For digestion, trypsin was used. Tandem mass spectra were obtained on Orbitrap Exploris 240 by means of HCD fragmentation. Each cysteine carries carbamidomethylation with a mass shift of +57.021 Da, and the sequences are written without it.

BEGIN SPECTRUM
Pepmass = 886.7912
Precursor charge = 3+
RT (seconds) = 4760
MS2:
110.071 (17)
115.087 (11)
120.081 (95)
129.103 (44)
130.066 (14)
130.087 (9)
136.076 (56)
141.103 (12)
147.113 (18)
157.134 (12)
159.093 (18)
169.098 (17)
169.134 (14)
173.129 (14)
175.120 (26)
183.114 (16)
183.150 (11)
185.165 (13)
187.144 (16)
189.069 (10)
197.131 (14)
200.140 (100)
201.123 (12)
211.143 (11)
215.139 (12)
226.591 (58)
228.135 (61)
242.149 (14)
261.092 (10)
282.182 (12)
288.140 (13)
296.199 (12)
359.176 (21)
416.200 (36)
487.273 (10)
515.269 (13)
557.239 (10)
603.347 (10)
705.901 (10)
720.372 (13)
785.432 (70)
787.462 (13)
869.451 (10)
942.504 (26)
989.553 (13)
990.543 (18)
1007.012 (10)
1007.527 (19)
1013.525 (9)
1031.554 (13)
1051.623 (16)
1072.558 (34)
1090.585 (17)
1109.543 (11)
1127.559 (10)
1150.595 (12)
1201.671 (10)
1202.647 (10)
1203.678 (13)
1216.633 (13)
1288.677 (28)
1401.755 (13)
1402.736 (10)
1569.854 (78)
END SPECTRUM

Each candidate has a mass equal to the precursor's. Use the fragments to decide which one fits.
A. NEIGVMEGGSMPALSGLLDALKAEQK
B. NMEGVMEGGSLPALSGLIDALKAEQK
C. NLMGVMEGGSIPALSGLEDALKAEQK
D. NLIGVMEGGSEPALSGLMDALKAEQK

C: NLMGVMEGGSIPALSGLEDALKAEQK. Per candidate, the matched b and y ions number 3 for A, 3 for B, 16 for C and 4 for D.

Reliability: 0.99
Peak annotations: 129.103 [y_1-H2O] | 130.087 [y_1-NH3] | 141.103 [int. PA-CO] | 147.113 [y_1] | 169.098 [int. PA] | 173.129 [int. SI-CO] | 183.114 [int. SI-H2O] | 183.150 [int. IP-CO] | 189.069 [int. MG] | 200.140 [a_2] | 201.123 [int. SI] | 211.143 [int. IP] | 228.135 [b_2] | 261.092 [int. ME] | 282.182 [int. IPA] | 288.140 [int. MGV] | 359.176 [b_3] | 416.200 [b_4] | 487.273 [a_5] | 515.269 [b_5] | 603.347 [y_5] | 785.432 [y_15^2] | 787.462 [y_7] | 942.504 [y_19^2] | 1007.012 [y_20^2] | 1013.525 [y_9-H2O] | 1031.554 [y_9] | 1072.558 [y_21^2] | 1150.595 [y_23^2] | 1288.677 [y_12] | 1401.755 [y_13] | 1569.854 [y_15]